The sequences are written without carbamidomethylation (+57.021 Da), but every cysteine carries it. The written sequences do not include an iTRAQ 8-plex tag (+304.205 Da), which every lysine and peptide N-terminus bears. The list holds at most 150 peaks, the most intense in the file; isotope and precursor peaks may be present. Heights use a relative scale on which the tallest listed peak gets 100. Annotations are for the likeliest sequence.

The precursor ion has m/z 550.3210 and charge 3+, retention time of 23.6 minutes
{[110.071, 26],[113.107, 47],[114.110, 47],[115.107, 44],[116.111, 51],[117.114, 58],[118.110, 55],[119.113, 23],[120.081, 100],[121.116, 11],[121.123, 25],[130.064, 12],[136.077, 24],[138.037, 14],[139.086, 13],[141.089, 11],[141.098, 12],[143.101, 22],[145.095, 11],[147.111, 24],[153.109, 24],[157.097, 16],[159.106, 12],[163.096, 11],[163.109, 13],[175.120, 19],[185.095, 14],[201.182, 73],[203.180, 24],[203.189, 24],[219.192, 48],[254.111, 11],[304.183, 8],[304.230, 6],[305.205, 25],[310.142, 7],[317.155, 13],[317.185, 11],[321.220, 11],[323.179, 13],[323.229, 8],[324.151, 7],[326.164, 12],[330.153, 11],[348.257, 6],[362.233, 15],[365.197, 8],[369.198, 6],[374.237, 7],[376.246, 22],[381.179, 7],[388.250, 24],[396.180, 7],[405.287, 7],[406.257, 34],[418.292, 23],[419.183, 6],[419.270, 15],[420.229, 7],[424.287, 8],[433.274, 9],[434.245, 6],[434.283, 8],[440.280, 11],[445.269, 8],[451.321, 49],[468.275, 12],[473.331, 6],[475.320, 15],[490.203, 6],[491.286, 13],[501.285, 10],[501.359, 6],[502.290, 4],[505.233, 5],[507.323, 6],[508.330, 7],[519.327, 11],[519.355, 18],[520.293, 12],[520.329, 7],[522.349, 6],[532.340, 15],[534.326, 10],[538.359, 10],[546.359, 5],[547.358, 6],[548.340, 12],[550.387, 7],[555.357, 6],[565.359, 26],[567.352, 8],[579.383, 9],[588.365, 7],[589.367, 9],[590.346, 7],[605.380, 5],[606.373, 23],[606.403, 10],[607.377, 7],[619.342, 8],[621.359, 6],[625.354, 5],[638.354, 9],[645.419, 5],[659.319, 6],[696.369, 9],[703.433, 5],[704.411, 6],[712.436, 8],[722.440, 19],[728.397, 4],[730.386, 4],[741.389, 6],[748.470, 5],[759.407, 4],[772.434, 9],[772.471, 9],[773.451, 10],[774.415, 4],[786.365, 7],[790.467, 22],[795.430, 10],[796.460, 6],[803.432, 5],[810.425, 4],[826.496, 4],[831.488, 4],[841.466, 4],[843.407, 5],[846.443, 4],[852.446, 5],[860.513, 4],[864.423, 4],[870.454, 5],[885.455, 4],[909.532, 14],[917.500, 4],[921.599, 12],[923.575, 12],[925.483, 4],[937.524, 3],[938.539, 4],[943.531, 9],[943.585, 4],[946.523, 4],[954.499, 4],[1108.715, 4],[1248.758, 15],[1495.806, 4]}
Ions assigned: y1 at 451.321; y2 at 565.359; y3 at 712.436; y5 at 946.523; b1 at 406.257; b2 at 519.355; b3 at 606.373; b4 at 703.433; b5 at 790.467; b6 at 937.524; y1-NH3 at 434.283; y2-H2O at 547.358; y2-NH3 at 548.340; b3-H2O at 588.365; b5-H2O at 772.471; tag reporter at 113.107; tag reporter at 114.110; tag reporter at 115.107; tag reporter at 116.111; tag reporter at 117.114; tag reporter at 118.110; tag reporter at 119.113; tag reporter at 121.116; b3 isotope at 607.377
ID: TISPSFFNK, probability 99%
PTMs: only the fixed ones
Theoretical neutral mass: 1647.9446 Da
Share of listed intensity explained: 29%
Backbone bonds with an ion: 8 of 8
Order not fixed by the main ion series: none

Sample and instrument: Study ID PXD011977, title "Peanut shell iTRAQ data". The sample was obtained from Arachis hypogaea. The proteins underwent trypsin digestion. The experiment used TripleTOF 5600 as its mass spectrometer.